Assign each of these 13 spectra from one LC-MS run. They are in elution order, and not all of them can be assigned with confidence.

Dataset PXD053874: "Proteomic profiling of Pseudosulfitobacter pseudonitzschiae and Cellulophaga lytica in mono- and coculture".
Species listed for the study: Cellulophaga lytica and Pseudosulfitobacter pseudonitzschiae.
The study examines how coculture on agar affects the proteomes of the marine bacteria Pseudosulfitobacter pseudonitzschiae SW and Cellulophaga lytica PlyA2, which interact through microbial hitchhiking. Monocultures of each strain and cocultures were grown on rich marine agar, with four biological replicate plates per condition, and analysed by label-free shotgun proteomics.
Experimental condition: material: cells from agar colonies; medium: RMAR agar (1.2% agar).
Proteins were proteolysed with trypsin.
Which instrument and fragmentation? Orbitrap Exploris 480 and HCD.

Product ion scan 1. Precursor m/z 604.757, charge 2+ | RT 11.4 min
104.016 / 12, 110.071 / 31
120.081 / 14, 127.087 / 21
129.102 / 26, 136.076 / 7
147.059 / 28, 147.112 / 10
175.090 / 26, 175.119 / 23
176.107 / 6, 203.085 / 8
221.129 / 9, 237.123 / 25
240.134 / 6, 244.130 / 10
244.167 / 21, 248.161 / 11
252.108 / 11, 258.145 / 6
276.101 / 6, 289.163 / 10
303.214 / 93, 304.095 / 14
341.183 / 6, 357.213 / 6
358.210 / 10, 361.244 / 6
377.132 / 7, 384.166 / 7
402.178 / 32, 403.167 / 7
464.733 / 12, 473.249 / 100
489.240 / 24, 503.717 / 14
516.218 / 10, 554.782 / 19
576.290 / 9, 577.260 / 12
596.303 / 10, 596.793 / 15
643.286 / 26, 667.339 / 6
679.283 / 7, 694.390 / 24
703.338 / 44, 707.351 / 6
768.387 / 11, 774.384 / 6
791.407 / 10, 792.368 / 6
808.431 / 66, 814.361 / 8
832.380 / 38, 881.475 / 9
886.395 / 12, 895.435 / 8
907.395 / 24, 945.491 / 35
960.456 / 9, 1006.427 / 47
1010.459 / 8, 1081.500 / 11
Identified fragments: {"y1+": 175.119, "y2+": 289.163, "y4+": 489.240, "y6+": 703.338, "y7+": 832.380, "y8+": 1006.427, "y8++": 503.717, "b2+": 203.085, "b3+": 377.132, "a2+": 175.090, "internal C[+71.0371]EV": 403.167}
Possible sequences:
1) AMC[+71.0371]EVDAENR: 0.90
Likely interfering peptide: TYHNYLDKR (2+, m/z 605.31): y2+ 303.214, b3+ 402.178, b4+ 516.218, b5+ 679.283, y5+ 694.390, b6+ 792.368, y6+ 808.431, b7+ 907.395, y7+ 945.491

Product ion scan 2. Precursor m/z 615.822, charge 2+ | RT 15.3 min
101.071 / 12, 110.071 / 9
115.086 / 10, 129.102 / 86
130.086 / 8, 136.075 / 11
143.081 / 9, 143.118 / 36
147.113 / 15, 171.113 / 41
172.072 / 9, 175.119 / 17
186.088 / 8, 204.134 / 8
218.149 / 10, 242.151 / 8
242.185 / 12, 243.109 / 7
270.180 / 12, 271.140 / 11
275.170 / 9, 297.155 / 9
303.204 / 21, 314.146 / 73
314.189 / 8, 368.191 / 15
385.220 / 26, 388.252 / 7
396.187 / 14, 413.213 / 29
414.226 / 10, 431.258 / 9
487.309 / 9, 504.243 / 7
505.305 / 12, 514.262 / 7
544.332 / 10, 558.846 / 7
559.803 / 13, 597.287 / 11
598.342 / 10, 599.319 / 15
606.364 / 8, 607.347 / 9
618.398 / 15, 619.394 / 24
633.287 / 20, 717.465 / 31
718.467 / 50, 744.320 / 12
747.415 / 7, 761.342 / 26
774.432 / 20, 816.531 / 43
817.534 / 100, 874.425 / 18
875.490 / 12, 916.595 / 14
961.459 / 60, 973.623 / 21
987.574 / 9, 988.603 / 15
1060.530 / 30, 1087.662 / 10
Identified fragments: {"y1+": 147.113, "y4+": 504.243, "y5+": 633.287, "y6+": 761.342, "y7+": 874.425, "y8+": 961.459, "y9+": 1060.530, "b2+": 171.113, "b3+": 270.180, "y1-H2O+": 129.102, "y1-NH3+": 130.086, "y6-NH3+": 744.320, "a2+": 143.118, "a3+": 242.185, "imm. Q": 101.071}
Possible sequences:
1) AVVSLQEENNK: 0.99

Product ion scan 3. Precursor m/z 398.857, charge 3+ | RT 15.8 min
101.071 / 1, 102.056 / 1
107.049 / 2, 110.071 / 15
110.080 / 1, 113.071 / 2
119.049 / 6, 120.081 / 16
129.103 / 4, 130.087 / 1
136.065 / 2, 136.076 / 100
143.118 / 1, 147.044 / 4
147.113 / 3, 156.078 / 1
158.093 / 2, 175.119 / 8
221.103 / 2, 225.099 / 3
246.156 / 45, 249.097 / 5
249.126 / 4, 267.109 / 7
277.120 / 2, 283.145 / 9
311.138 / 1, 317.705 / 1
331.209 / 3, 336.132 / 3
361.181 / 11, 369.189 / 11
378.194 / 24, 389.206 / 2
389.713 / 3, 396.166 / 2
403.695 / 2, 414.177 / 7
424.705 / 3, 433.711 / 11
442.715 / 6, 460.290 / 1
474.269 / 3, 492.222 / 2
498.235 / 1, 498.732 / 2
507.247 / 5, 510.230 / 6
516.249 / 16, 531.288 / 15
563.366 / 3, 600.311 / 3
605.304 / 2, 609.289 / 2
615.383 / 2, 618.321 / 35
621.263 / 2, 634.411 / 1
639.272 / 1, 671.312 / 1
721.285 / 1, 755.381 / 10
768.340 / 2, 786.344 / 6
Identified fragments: {"y1+": 175.119, "y2+": 246.156, "y3+": 361.181, "y4+": 474.269, "y5+": 531.288, "y6+": 618.321, "y7+": 755.381, "y7++": 378.194, "y8++": 442.715, "y9++": 516.249, "b2+": 311.138, "y1-NH3+": 158.093, "y6-H2O+": 600.311, "y7-H2O++": 369.189, "y8-H2O++": 433.711, "y9-H2O++": 507.247, "a2+": 283.145, "internal HS": 225.099, "internal EH-H2O": 249.097, "internal EH": 267.109, "internal FE": 277.120, "internal FEH-H2O": 396.166, "internal FEH": 414.177, "imm. E": 102.056, "imm. H": 110.071, "imm. F": 120.081, "imm. Y": 136.076}
Possible sequences:
1) YFEHSGIDAR: 0.99

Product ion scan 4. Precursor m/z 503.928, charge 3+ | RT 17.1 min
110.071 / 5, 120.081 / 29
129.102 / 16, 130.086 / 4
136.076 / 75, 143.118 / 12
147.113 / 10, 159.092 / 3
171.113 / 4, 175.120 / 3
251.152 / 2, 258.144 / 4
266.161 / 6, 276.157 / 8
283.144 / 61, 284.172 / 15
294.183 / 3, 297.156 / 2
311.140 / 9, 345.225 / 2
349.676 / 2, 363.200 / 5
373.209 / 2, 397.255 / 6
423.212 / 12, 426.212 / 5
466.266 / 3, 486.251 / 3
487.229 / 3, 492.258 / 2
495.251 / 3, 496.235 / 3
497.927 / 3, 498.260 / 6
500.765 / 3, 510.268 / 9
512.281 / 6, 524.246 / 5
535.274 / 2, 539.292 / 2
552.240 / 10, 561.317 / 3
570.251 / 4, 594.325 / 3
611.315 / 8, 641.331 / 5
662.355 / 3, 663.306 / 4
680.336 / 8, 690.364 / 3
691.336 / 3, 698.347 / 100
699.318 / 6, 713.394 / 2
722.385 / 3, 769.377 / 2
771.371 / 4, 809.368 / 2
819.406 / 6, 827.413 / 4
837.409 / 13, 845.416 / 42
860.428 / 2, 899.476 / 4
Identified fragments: {"y1+": 147.113, "y5+": 535.274, "y6+": 698.347, "y6++": 349.676, "y7+": 769.377, "b4+": 426.212, "b5+": 539.292, "y1-H2O+": 129.102, "y1-NH3+": 130.086, "y6-H2O+": 680.336, "prec-H2O+++": 497.927, "imm. Y": 136.076, "prec-H2O+++ 13C": 498.260}
Possible sequences:
1) RPGDITTAYADTTK: 0.80

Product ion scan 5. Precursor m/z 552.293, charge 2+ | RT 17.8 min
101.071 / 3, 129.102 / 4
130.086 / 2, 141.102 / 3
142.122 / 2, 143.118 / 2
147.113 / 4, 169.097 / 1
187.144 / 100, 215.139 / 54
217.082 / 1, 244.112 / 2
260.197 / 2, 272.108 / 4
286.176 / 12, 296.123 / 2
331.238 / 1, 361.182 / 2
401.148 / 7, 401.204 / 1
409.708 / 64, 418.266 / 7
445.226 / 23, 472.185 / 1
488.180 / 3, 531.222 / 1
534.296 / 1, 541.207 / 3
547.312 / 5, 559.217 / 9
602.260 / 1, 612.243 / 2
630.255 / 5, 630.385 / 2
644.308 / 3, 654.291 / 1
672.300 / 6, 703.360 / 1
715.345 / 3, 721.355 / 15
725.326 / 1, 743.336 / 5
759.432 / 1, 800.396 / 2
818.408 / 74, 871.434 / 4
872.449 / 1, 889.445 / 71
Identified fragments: {"y1+": 147.113, "y2+": 260.197, "y3+": 331.238, "y4+": 418.266, "y5+": 547.312, "y6+": 721.355, "y6++": 361.182, "y7+": 818.408, "y7++": 409.708, "y8+": 889.445, "y8++": 445.226, "b2+": 215.139, "b3+": 286.176, "y1-H2O+": 129.102, "y1-NH3+": 130.086, "y7-H2O+": 800.396, "y8-H2O+": 871.434, "a2+": 187.144, "internal AP-CO": 141.102, "internal AP": 169.097, "internal ES": 217.082, "internal PC[+71.0371]-CO": 244.112, "internal PC[+71.0371]": 272.108, "internal PC[+71.0371]E": 401.148, "internal ESAL": 401.204, "internal APC[+71.0371]E": 472.185, "internal PC[+71.0371]ES": 488.180, "internal PC[+71.0371]ESA": 559.217, "internal PC[+71.0371]ESAL": 672.300}
Possible sequences:
1) TIAPC[+71.0371]ESALK: 0.90

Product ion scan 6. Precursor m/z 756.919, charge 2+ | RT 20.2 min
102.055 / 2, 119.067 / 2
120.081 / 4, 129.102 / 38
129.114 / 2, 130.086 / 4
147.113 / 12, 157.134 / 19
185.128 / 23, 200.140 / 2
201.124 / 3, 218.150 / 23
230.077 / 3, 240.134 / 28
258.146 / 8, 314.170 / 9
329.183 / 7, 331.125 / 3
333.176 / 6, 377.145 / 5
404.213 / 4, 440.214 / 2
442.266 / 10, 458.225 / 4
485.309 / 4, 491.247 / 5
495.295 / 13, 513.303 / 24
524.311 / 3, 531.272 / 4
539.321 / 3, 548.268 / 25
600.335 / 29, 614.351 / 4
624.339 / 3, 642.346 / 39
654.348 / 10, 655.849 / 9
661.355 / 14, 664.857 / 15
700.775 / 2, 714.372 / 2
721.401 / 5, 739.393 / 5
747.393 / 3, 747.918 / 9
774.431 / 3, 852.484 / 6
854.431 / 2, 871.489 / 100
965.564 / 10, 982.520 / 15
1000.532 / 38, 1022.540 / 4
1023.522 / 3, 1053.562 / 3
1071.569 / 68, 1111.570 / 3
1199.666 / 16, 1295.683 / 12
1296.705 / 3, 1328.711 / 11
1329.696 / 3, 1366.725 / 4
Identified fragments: {"y1+": 147.113, "y3+": 333.176, "y6+": 661.355, "y7+": 774.431, "b2+": 201.124, "b8+": 739.393, "b9+": 852.484, "b14+": 1366.725, "y1-H2O+": 129.102, "y1-NH3+": 130.086, "y2-H2O+": 258.146, "y13-NH3+": 1295.683, "b8-H2O+": 721.401, "prec-H2O++": 747.918, "imm. E": 102.055}
Possible sequences:
1) LSPSGPVTITINGEK: 0.75
2) LSPSGPVTIITNGEK: 0.15

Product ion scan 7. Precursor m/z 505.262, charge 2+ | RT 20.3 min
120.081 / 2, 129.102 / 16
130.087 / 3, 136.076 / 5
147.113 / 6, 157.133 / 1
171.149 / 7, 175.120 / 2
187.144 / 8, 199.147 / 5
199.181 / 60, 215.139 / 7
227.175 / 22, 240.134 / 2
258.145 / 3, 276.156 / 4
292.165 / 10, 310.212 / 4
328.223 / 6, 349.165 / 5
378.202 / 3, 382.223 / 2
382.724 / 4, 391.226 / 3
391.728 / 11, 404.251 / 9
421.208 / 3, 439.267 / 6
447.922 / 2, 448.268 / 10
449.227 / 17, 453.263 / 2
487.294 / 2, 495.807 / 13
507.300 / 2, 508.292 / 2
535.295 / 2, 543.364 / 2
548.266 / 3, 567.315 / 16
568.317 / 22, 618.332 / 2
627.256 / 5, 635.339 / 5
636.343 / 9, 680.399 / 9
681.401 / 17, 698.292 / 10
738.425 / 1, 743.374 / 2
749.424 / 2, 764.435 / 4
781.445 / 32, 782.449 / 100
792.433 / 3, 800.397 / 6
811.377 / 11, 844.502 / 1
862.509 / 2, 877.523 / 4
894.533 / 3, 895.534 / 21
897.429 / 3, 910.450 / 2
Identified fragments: {"y1+": 175.120, "y2+": 349.165, "y4+": 627.256, "y5+": 698.292, "y6+": 811.377, "y7+": 910.450, "b2+": 199.147, "a2+": 171.149, "imm. Y": 136.076}
Possible sequences:
1) VVIAYDC[+71.0371]R: 0.90

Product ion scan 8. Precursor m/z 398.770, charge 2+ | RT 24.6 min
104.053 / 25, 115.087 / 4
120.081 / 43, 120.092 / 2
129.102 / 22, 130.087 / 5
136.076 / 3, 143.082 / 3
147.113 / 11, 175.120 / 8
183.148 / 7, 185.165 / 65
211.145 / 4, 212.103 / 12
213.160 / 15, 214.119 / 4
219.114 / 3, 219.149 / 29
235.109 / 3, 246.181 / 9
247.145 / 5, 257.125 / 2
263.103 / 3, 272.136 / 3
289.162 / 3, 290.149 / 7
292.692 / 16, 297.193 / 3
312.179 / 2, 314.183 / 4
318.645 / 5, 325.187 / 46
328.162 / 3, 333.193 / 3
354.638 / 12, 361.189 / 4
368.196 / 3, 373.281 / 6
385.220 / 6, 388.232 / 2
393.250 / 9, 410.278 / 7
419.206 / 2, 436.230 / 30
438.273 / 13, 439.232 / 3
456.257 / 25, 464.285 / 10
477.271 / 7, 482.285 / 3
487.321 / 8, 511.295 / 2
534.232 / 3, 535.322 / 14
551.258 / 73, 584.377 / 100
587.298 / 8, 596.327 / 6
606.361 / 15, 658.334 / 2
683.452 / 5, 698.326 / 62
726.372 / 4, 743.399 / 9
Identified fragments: {"y1+": 147.113, "y3+": 373.281, "y4+": 487.321, "y5+": 584.377, "y5++": 292.692, "y6+": 683.452, "b2+": 213.160, "y1-H2O+": 129.102, "y1-NH3+": 130.087, "a2+": 185.165, "internal PNL": 325.187, "internal PNLI": 438.273}
Possible sequences:
1) IVPNLIK: 0.95
Likely interfering peptide: KNAAAMAAAFVK (3+, m/z 398.22): y2+ 246.181, b3+ 314.183, b4+ 385.220, y3+ 393.250, b5+ 456.257, y4+ 464.285, y5+ 535.322, b6+ 587.298, y6+ 606.361, b7+ 658.334

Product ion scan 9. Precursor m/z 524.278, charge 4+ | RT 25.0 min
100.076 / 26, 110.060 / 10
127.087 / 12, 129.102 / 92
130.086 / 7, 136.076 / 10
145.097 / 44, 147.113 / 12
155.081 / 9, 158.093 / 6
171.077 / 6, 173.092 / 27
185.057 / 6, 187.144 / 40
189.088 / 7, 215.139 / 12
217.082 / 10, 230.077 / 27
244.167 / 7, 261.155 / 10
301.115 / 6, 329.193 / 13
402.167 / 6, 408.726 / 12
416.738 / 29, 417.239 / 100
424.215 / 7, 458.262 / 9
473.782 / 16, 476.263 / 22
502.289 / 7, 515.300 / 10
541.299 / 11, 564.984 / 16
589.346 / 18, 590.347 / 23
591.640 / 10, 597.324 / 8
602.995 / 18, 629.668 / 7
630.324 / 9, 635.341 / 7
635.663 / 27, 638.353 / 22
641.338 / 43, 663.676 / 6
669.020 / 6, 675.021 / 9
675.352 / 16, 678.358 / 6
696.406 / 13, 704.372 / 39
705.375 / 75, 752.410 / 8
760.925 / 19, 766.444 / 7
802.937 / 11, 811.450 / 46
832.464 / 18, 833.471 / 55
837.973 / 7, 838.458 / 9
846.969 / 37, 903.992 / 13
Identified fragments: {"y1+": 147.113, "y2+": 261.155, "y3+": 424.215, "y5+": 638.353, "y6+": 766.444, "y11++": 696.406, "y12++": 760.925, "y13++": 811.450, "y13+++": 541.299, "y14++": 846.969, "y14+++": 564.984, "y15++": 903.992, "y15+++": 602.995, "y16+++": 641.338, "y17+++": 675.021, "b2+": 173.092, "b4+": 402.167, "y1-H2O+": 129.102, "y1-NH3+": 130.086, "y12-NH3++": 752.410, "y13-NH3++": 802.937, "y14-H2O++": 837.973, "y14-NH3++": 838.458, "b2-H2O+": 155.081, "a2+": 145.097, "internal DNA": 301.115, "imm. Y": 136.076, "y17+++ 13C": 675.352}
Possible sequences:
1) ATDNATELRDQLKLTYNK: 0.99
Likely interfering peptide: TLKDIFPGR (2+, m/z 523.80): b2+ 215.139, y3+ 329.193, b4+ 458.262, y4+ 476.263, y5+ 589.346, y6+ 704.372, y7+ 832.464

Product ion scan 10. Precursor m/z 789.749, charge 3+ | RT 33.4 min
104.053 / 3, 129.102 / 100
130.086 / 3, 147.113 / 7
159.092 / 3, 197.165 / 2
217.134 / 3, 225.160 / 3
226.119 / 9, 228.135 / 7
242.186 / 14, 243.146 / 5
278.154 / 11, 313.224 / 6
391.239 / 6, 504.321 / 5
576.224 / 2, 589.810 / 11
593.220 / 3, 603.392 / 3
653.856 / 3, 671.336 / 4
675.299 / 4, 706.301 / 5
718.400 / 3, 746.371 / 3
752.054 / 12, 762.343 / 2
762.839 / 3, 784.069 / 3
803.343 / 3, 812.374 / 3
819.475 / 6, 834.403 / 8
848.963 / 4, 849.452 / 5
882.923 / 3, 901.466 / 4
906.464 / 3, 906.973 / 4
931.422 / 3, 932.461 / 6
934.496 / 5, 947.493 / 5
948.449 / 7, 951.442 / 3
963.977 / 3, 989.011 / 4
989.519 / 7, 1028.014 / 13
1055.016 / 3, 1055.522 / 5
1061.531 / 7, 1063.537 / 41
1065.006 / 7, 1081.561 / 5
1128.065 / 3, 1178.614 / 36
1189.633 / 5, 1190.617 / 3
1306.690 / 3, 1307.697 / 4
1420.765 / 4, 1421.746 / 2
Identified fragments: {"y1+": 147.113, "b6+": 593.220, "b7+": 706.301, "b9+": 948.449, "b14++": 762.343, "y1-H2O+": 129.102, "y1-NH3+": 130.086, "y2-H2O+": 242.186, "b9-NH3+": 931.422, "b15-NH3++": 803.343, "prec-NH3+++": 784.069, "imm. M": 104.053, "b14++ 13C": 762.839}
Possible sequences:
1) AGADDYLNKPFDSEVLLMKLK: 0.90

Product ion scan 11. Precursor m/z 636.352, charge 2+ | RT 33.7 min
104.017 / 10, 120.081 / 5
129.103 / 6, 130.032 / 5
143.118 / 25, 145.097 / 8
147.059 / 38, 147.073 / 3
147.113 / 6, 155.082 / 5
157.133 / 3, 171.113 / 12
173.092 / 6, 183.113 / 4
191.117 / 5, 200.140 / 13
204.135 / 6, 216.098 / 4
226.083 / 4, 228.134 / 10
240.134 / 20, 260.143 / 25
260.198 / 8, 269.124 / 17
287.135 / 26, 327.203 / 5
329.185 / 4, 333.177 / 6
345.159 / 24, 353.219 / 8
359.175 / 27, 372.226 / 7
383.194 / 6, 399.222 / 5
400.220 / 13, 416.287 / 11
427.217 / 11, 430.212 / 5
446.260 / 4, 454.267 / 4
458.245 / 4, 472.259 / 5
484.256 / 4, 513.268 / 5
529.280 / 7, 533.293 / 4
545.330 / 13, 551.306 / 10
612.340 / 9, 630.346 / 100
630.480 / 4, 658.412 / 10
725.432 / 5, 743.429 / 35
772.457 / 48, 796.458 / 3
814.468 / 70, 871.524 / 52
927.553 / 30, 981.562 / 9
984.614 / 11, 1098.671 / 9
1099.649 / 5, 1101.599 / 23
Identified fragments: {"y1+": 147.113, "y2+": 204.135, "y3+": 333.177, "y4+": 446.260, "y5+": 533.293, "y6+": 630.346, "y7+": 743.429, "y8+": 814.468, "y9+": 927.553, "y10+": 1101.599, "y10++": 551.306, "b2+": 171.113, "b3+": 345.159, "b4+": 458.245, "b5+": 529.280, "y1-H2O+": 129.103, "y6-H2O+": 612.340, "y8-H2O+": 796.458, "y8-NH3++": 399.222, "a2+": 143.118, "internal C[+71.0371]LA": 359.175, "internal PSLE": 427.217, "internal C[+71.0371]LAL": 472.259}
Possible sequences:
1) AVC[+71.0371]LALPSLEGK: 0.90
Likely interfering peptide: ATNLVNIEGVLK (2+, m/z 635.87): b2+ 173.092, y2+ 260.198, b3+ 287.135, b4+ 400.220, y4+ 416.287, y5+ 545.330, y6+ 658.412, y7+ 772.457, y8+ 871.524, y9+ 984.614

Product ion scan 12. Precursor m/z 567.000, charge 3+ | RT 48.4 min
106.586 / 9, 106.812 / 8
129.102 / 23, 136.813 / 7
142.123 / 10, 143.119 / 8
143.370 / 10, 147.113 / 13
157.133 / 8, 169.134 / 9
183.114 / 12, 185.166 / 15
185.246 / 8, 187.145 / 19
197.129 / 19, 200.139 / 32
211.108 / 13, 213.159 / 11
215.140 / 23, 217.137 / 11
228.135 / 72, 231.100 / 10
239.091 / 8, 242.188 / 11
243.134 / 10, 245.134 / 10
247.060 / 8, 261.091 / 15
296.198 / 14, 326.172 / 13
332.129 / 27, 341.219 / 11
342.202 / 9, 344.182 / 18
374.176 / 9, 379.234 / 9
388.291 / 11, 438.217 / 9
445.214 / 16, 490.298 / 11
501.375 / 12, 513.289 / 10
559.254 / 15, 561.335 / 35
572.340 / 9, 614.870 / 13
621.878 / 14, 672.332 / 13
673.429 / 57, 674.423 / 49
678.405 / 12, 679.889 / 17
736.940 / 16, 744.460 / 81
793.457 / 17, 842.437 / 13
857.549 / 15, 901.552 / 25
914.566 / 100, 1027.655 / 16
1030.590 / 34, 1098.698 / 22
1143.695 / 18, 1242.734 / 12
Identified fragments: {"y1+": 147.113, "y3+": 388.291, "y4+": 501.375, "y6+": 673.429, "y7+": 744.460, "y8+": 857.549, "y9+": 914.566, "y10+": 1027.655, "y11+": 1098.698, "y13++": 679.889, "y15++": 793.457, "b2+": 228.135, "b3+": 341.219, "b6+": 672.332, "b8+": 842.437, "y1-H2O+": 129.102, "y2-H2O+": 242.188, "b2-NH3+": 211.108, "a2+": 200.139, "prec-NH3+++": 561.335, "internal IM-CO": 217.137, "internal IM": 245.134, "internal ME": 261.091, "internal MEA": 332.129, "internal IME": 374.176, "internal IMEA": 445.214}
Possible sequences:
1) INIMEALGLAGDLKIK: 0.99

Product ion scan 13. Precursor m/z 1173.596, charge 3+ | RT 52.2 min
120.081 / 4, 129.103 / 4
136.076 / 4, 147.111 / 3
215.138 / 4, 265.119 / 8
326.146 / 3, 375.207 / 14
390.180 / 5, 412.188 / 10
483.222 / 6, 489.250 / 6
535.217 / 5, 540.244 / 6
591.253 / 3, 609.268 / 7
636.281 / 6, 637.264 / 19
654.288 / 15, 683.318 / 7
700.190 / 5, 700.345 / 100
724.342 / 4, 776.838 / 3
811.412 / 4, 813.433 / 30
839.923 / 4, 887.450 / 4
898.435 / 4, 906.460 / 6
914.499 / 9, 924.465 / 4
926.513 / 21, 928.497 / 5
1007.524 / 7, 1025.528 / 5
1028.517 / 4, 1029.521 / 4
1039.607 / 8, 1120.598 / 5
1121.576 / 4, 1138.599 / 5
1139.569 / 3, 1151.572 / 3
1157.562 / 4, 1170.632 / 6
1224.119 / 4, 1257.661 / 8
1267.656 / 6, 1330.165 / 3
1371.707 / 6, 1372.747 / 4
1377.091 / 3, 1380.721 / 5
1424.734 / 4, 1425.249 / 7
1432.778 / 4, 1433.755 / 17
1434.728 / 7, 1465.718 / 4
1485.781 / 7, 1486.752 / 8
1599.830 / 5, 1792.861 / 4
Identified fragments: {"y1+": 147.111, "y3+": 375.207, "y4+": 489.250, "y6+": 700.345, "y7+": 813.433, "y8+": 926.513, "y9+": 1039.607, "y10+": 1170.632, "y11+": 1257.661, "y12+": 1371.707, "y13+": 1485.781, "b2+": 265.119, "b3+": 412.188, "b4+": 483.222, "b5+": 540.244, "b6+": 654.288, "y1-H2O+": 129.103, "y6-NH3+": 683.318, "y27-NH3++": 1424.734, "b6-H2O+": 636.281, "b6-NH3+": 637.264, "internal IT": 215.138, "internal PNN": 326.146, "internal FAGN": 390.180, "imm. F": 120.081, "imm. Y": 136.076}
Possible sequences:
1) TYFAGNPPSNSALGSITIEINNSMILLPNNPMK: 0.99